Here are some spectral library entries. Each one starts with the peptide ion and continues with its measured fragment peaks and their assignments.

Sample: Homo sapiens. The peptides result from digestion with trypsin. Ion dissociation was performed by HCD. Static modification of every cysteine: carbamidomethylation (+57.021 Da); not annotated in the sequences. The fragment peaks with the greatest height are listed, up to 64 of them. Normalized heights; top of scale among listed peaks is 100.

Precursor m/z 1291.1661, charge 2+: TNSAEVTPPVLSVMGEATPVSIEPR
101.071 : 13;
138.055 : 20;
168.065 : 15;
169.133 : 6;
175.119 : 12 = y1+;
201.086 : 12 = int(AE);
201.123 : 6 = int(VT);
204.086 : 25;
216.097 : 18 = b2+;
229.118 : 6 = int(EV);
272.171 : 70 = y2+;
285.119 : 6 = b3-H2O+;
288.118 : 16 = int(SAE);
294.180 : 10 = int(PPV);
303.129 : 14 = b3+;
312.154 : 6;
356.156 : 14 = b4-H2O+;
366.138 : 11;
369.139 : 6;
374.166 : 15 = b4+;
387.187 : 6 = int(SAEV);
401.215 : 23 = y3+;
402.161 : 7 = int(NSAE);
407.265 : 23 = int(PPVL);
468.171 : 7;
470.223 : 6;
485.197 : 17 = b5-H2O+;
486.182 : 12 = b5-NH3+;
503.209 : 36 = b5+;
522.265 : 12;
567.242 : 6;
574.283 : 11 = a6+;
584.266 : 22 = b6-H2O+;
585.250 : 10 = b6-NH3+;
586.247 : 16;
587.231 : 6;
601.328 : 23 = y5+;
602.276 : 32 = b6+;
604.259 : 12;
650.275 : 7;
658.302 : 11;
667.302 : 18;
668.287 : 19;
685.313 : 27 = b7-H2O+;
686.299 : 33 = b7-NH3+;
703.323 : 50 = b7+;
717.351 : 15;
751.349 : 13;
797.449 : 71 = y7+;
898.493 : 23 = y8+;
940.000 : 100 = y18++;
969.531 : 14 = y9+;
990.527 : 6 = y19++;
1082.547 : 12;
1109.579 : 11 = b11+;
1155.599 : 26 = y11+;
1286.637 : 22 = y12+;
1472.737 : 30 = y14+;
1585.812 : 17 = y15+;
1781.926 : 6 = y17+;
1783.909 : 12;
1878.996 : 93 = y18+;
1980.057 : 19 = y19+;
1981.028 : 20
Estimated probability: 0.99

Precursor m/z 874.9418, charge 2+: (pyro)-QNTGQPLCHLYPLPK
101.071 : 9 = imm. Q;
101.107 : 3 = imm. K;
110.071 : 9 = imm. H;
129.102 : 21 = y1-H2O+;
130.086 : 7 = y1-NH3+;
136.076 : 9 = imm. Y;
147.113 : 24 = y1+;
159.076 : 4 = int(TG);
175.119 : 5;
176.103 : 7;
183.149 : 12 = int(PL-CO);
186.087 : 3 = int(GQ);
201.123 : 4;
211.144 : 6 = int(PL);
226.082 : 6 = b2+;
226.155 : 17 = y2-H2O+;
240.098 : 4;
244.166 : 100 = y2+;
251.150 : 5 = int(HL);
258.109 : 6;
270.100 : 3 = int(CH-CO);
281.125 : 6;
283.104 : 3;
287.135 : 8 = int(TGQ);
298.097 : 5 = int(CH);
299.135 : 6 = a3+;
302.135 : 4;
309.120 : 11 = b3-H2O+;
319.174 : 3;
327.130 : 17 = b3+;
338.145 : 5;
340.126 : 4;
343.180 : 4;
353.181 : 3;
357.251 : 3 = y3+;
359.192 : 3;
366.141 : 15 = b4-H2O+;
371.175 : 11 = int(PLC);
383.168 : 12;
384.152 : 17 = b4+;
401.178 : 14 = int(NTGQ);
411.181 : 10 = int(LCH);
414.214 : 3 = int(HLY);
439.176 : 4;
454.302 : 14 = y4+;
480.238 : 7;
494.198 : 4 = b5-H2O+;
508.233 : 10 = int(PLCH);
512.210 : 10 = b5+;
574.244 : 5 = int(CHLY);
593.323 : 9;
617.366 : 9 = y5+;
621.318 : 18 = int(PLCHL);
756.385 : 7;
784.382 : 22 = int(PLCHLY);
857.430 : 4;
867.508 : 4 = y7+;
991.438 : 4 = a9+;
994.519 : 5;
1019.435 : 8 = b9+;
1027.542 : 3 = y8+;
1132.516 : 7 = b10+;
1237.673 : 7 = y10+;
1295.583 : 3 = b11+
Estimated probability: 0.99

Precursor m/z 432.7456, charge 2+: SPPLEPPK
129.102 : 3 = y1-H2O+;
130.086 : 1 = y1-NH3+;
147.113 : 3 = y1+;
157.098 : 78 = a2+;
183.150 : 4 = int(PL-CO);
185.093 : 28 = b2+;
195.113 : 3 = int(PP);
208.954 : 9;
210.951 : 13;
211.144 : 4 = int(PL);
212.948 : 1;
213.124 : 3;
226.156 : 1 = y2-H2O+;
244.166 : 11 = y2+;
264.136 : 3 = b3-H2O+;
282.145 : 1 = b3+;
320.920 : 3;
322.918 : 3;
323.209 : 7 = y3-H2O+;
340.188 : 4 = int(PLE);
340.703 : 13 = y6++;
341.219 : 81 = y3+;
362.029 : 2;
389.230 : 27 = y7++;
395.228 : 1 = b4+;
437.241 : 8 = int(PPLE);
452.251 : 7 = y4-H2O+;
470.261 : 6 = y4+;
534.296 : 3 = int(PPLEP);
583.346 : 5 = y5+;
662.387 : 3 = y6-H2O+;
680.400 : 100 = y6+
Estimated probability: 0.99

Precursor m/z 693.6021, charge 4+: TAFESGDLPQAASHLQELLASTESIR
120.081 : 30 = imm. F;
123.744 : 3;
139.297 : 2;
145.097 : 18 = a2+;
151.031 : 3;
157.133 : 3;
158.093 : 3 = y1-NH3+;
170.118 : 3;
173.092 : 23 = b2+;
175.118 : 7 = y1+;
215.748 : 3;
226.118 : 9 = int(PQ);
232.060 : 3;
247.227 : 3;
249.124 : 7 = int(FE-CO);
256.269 : 3;
260.088 : 6 = int(SGD);
277.118 : 23 = int(FE);
294.162 : 8 = y5-H2O++;
320.160 : 5 = b3+;
338.916 : 4;
364.149 : 5 = int(FES);
375.235 : 22 = y3+;
380.009 : 4;
389.011 : 8;
449.205 : 5 = b4+;
451.428 : 4;
456.015 : 7;
474.027 : 14;
481.741 : 15;
504.278 : 25 = y4+;
538.277 : 5;
605.327 : 28 = y5+;
651.011 : 8 = y18+++;
656.336 : 9;
678.678 : 4;
708.279 : 14 = b7+;
727.376 : 8;
763.393 : 100 = y7+;
765.408 : 5;
792.396 : 5;
803.355 : 6 = b8-H2O+;
821.366 : 19 = b8+;
827.373 : 4;
863.460 : 7 = y16++;
876.478 : 29 = y8+;
882.910 : 8 = b17-H2O++;
891.928 : 31 = b17++;
918.984 : 9 = y17-NH3++;
948.464 : 7 = b18++;
962.475 : 21;
976.017 : 34 = y18++;
1075.565 : 18;
2663.485 : 7
Estimated probability: 0.99